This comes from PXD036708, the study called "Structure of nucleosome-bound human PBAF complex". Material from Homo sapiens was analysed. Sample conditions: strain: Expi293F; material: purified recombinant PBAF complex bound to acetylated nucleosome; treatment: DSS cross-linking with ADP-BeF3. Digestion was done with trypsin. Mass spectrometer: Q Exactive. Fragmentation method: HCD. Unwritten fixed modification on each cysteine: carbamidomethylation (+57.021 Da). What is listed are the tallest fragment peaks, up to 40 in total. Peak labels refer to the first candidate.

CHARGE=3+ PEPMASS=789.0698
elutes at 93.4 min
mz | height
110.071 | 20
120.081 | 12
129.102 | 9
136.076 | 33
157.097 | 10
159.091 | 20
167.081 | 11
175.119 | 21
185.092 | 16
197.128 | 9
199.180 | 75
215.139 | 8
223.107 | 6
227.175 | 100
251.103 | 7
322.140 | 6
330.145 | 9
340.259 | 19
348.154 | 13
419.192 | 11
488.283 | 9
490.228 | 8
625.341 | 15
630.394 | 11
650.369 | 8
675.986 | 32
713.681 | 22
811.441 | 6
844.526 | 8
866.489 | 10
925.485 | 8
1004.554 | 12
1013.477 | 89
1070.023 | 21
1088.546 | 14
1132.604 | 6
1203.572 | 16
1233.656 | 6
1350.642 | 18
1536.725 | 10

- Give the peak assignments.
  y1 +R 175.119 | y4 +AIE 488.283 | y5 +H 625.341 | y7 +SV 811.441 | y8 +N 925.485 | y9 +Y 1088.546 | y10 +D 1203.572 | y11 +F 1350.642 | y12 +W 1536.725 | y17++ 1013.477 | y17+++ 675.986 | y18++ +I 1070.023 | y18+++ 713.681 | b2 +II 227.175 | b3 +I 340.259 | a2 199.180 | int. PS-CO 157.097 | int. PS-H2O 167.081 | int. PS 185.092 | int. SY-CO 223.107 | int. SY 251.103 | int. SYA 322.140 | int. PSY-H2O 330.145 | int. PSY 348.154 | int. PSYA 419.192 | int. PSYAA 490.228 | imm(H) 110.071 | imm(F) 120.081 | imm(Y) 136.076 | imm(W) 159.091

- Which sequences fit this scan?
  IIIPSYAAWFDYNSVHAIER [0.99]